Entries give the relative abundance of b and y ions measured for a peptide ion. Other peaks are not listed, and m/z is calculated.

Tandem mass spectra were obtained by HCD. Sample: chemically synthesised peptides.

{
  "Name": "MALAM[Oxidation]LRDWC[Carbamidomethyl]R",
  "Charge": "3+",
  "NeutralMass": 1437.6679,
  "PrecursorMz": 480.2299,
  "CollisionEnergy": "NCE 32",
  "data": {"175.119": [2291, "y1"],"203.085": [2917, "b2"],"316.169": [417, "b3"],"335.150": [208, "y2"],"453.224": [1042, "y6^2"],"521.229": [3750, "y3"],"526.742": [833, "y7^2"],"562.260": [4375, "y8^2"],"618.802": [9375, "y9^2"],"636.256": [833, "y4"],"654.321": [10000, "y10^2"]}
}

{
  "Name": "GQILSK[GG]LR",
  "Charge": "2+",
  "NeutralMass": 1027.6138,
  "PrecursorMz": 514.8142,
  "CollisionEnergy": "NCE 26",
  "data": {"175.119": [600, "y1"],"186.087": [8501, "b2"],"288.203": [700, "y2"],"299.171": [3799, "b3"],"365.732": [300, "y5^2"],"412.255": [500, "b4"],"422.274": [1100, "y6^2"],"486.303": [200, "y7^2"],"499.287": [200, "b5"],"530.341": [1100, "y3"],"617.373": [7500, "y4"],"730.457": [10000, "y5"],"741.425": [200, "b6"],"843.541": [6299, "y6"],"854.509": [200, "b7"]}
}

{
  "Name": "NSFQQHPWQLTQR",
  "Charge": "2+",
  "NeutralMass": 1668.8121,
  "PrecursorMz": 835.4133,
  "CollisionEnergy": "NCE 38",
  "data": {"175.119": [1400, "y1"],"202.082": [1500, "b2"],"303.178": [300, "y2"],"349.151": [1600, "b3"],"404.225": [600, "y3"],"477.209": [500, "b4"],"517.309": [800, "y4"],"605.268": [200, "b5"],"645.368": [1000, "y5"],"742.327": [200, "b6"],"831.447": [1100, "y6"],"928.500": [10000, "y7"],"1065.559": [2100, "y8"],"1193.617": [600, "y9"],"1321.676": [300, "y10"]}
}

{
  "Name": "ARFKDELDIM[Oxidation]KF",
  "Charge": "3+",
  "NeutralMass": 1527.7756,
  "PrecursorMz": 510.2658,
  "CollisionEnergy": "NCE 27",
  "data": {"166.086": [5713, "y1"],"294.181": [4285, "y2"],"309.672": [2856, "b5^2"],"374.193": [4285, "b6^2"],"430.735": [5713, "b7^2"],"441.217": [2856, "y3"],"488.248": [10000, "b8^2"],"503.309": [2856, "b4"],"544.790": [4285, "b9^2"],"554.301": [4285, "y4"],"618.308": [5713, "b10^2"],"669.328": [7144, "y5"],"682.356": [4285, "b11^2"],"747.378": [1428, "b6"],"782.412": [1428, "y6"]}
}

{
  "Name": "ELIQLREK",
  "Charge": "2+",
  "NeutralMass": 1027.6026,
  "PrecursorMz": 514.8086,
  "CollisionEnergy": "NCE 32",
  "data": {"147.113": [2700, "y1"],"243.134": [4800, "b2"],"276.155": [400, "y2"],"337.203": [1000, "y5^2"],"356.218": [500, "b3"],"393.745": [3799, "y6^2"],"432.257": [2500, "y3"],"450.287": [800, "y7^2"],"484.277": [300, "b4"],"545.341": [6099, "y4"],"673.399": [10000, "y5"],"753.462": [300, "b6"],"786.483": [7100, "y6"],"882.504": [700, "b7"],"899.567": [300, "y7"]}
}

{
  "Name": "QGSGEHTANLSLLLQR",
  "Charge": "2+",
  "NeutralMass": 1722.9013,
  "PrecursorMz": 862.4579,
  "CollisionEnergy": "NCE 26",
  "data": {"175.119": [4148, "y1"],"303.178": [3403, "y2"],"416.262": [4148, "y3"],"459.183": [851, "b5"],"529.346": [3831, "y4"],"596.242": [1383, "b6"],"633.370": [6914, "y11^2"],"642.430": [958, "y5"],"697.290": [1170, "b7"],"726.402": [1383, "y13^2"],"729.462": [6382, "y6"],"769.918": [4043, "y14^2"],"798.429": [1383, "y15^2"],"842.546": [4148, "y7"],"956.589": [6914, "y8"],"995.454": [2659, "b10"],"1027.626": [7764, "y9"],"1128.674": [10000, "y10"],"1265.732": [4575, "y11"]}
}

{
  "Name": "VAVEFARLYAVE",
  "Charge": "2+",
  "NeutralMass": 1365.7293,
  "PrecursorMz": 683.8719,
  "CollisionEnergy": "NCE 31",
  "data": {"148.060": [10000, "y1"],"171.113": [8799, "b2"],"247.129": [7700, "y2"],"270.181": [2500, "b3"],"399.224": [1600, "b4"],"750.414": [1400, "y6"],"821.452": [3101, "y7"],"886.515": [2800, "b8"],"968.520": [6001, "y8"],"1049.578": [5000, "b9"],"1097.563": [5801, "y9"],"1120.615": [10000, "b10"],"1196.631": [3601, "y10"],"1219.683": [2400, "b11"]}
}

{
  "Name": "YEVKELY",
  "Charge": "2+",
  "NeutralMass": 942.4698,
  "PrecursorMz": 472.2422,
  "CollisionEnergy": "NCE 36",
  "data": {"182.081": [10000, "y1"],"293.113": [6899, "b2"],"295.165": [1300, "y2"],"392.182": [1100, "b3"],"424.208": [300, "y3"],"520.277": [500, "b4"],"552.303": [4500, "y4"],"649.319": [2700, "b5"],"651.371": [2000, "y5"],"762.403": [1400, "b6"],"780.414": [800, "y6"]}
}